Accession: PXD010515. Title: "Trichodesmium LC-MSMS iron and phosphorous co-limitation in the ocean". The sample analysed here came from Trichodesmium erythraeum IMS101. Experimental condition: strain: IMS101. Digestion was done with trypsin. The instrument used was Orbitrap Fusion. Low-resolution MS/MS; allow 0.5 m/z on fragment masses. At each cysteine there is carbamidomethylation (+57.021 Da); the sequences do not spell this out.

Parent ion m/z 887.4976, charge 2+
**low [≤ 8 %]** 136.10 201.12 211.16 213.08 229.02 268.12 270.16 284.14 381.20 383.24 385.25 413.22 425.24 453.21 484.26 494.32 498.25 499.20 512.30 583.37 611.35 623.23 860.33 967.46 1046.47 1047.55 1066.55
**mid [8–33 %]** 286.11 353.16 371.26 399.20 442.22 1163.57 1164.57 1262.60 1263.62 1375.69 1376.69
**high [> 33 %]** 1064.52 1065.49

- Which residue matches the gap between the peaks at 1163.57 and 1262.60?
  That is a gap of 99.03, so it matches valine (V) (residue mass 99.07).

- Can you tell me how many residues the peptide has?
  A total of 17 residues.

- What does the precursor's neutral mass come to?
  1772.981 Da, calculated as (m/z − 1.00728) × 2.

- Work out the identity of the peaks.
  - 442.22: y4
- 967.46: y9
- 1064.52: y10
- 1163.57: y11
- 1262.60: y12
- 1375.69: y13
- 229.02: b2
- 286.11: b3
- 399.20: b4
- 512.30: b5
- 611.35: b6
- 270.16: y2-H2O
- 425.24: y4-NH3
- 1046.47: y10-H2O
- 1047.55: y10-NH3
- 211.16: b2-H2O
- 268.12: b3-H2O
- 381.20: b4-H2O
- 494.32: b5-H2O
- 201.12: a2
- 371.26: a4
- 583.37: a6
- 1065.49: y10 M+1
- 1164.57: y11 M+1
- 1263.62: y12 M+1
- 1376.69: y13 M+1

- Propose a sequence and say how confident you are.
  EVGIIVVPGSSFFPGLR [0.99]

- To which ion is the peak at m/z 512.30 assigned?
  That's b5 at m/z 512.30, in other words the first 5 residues (EVGII), charge 1+.